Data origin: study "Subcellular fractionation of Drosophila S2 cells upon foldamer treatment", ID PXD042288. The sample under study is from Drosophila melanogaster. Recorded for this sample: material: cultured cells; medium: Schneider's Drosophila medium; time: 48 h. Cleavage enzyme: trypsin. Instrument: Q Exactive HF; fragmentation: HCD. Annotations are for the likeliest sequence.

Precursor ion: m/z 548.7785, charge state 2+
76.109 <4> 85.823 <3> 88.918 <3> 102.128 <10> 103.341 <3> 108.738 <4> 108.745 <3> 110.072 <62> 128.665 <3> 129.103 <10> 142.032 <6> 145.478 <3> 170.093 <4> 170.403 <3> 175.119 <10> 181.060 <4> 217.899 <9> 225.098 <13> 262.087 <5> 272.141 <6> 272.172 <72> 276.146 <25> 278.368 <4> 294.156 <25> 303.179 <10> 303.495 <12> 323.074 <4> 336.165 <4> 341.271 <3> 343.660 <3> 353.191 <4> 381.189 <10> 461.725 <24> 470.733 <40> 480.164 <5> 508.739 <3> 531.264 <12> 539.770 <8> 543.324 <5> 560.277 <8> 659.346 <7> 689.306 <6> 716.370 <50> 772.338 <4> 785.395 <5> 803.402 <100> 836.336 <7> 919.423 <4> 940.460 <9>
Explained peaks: 175.119 [y1 +R], 303.179 [y3 +GA], 560.277 [y5 +QE], 659.346 [y6 +V], 716.370 [y7 +G], 803.402 [y8 +S], 940.460 [y9 +H], 470.733 [y9(2+)], 294.156 [b3 +GVH], 381.189 [b4 +S], 461.725 [b10(2+)], 785.395 [y8-H2O], 276.146 [b3-H2O], 129.103 [a2], 353.191 [a4], 539.770 [precursor-H2O(2+)], 225.098 [internal HS], 110.072 [immonium H]
Possible peptides:
#1 GVHSGVQEGAR (confidence 99%)
Modified residues: none; Theoretical neutral mass: 1095.5421 Da; Intensity explained: 65%; Bond coverage: 7 of 10; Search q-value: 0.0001; Observed mass: 1095.542 Da; Stretches of unproven order: G1-V2, Q7-E8, G9-A10